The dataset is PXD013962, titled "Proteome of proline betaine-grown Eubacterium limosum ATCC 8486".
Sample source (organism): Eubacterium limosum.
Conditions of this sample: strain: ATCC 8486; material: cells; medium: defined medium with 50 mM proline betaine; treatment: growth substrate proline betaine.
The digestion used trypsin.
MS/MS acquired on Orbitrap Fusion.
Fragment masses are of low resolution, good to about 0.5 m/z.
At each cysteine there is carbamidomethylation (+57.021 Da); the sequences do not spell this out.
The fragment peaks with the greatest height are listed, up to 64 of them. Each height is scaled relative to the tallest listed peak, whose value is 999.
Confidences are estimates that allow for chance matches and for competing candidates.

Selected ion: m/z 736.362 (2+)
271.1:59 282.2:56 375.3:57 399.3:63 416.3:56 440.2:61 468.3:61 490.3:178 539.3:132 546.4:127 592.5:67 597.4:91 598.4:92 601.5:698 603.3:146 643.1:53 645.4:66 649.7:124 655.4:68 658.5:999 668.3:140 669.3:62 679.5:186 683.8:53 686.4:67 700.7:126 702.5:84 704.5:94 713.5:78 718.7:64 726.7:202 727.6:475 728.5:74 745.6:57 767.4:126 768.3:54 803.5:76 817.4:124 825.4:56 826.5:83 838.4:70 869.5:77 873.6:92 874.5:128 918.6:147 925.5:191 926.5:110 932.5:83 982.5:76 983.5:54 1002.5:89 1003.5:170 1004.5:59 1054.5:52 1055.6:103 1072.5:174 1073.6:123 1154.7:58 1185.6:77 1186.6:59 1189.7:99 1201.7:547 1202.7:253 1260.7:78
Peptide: GVNPWTDVLDEAR 0.99
Formula: C64H98N18O22
Calculated mass: 1470.7103 Da
Share of listed intensity explained: 48%
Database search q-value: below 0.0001
Measured neutral mass: 1470.709 Da
Order taken from the database: G1-V2, P4-W5, E11-R13
Assignments: y11²⁺ (658.5), y10²⁺ (601.5), y10 (1201.7), prec-H2O²⁺ (727.6), y10+i (1202.7), y4 (490.3), y8 (918.6), y5 (603.3), y7 (817.4), y6 (702.5), b8 (869.5), b9 (982.5), b6 (655.4), b3 (271.1), y3 (375.3), b9+i (983.5)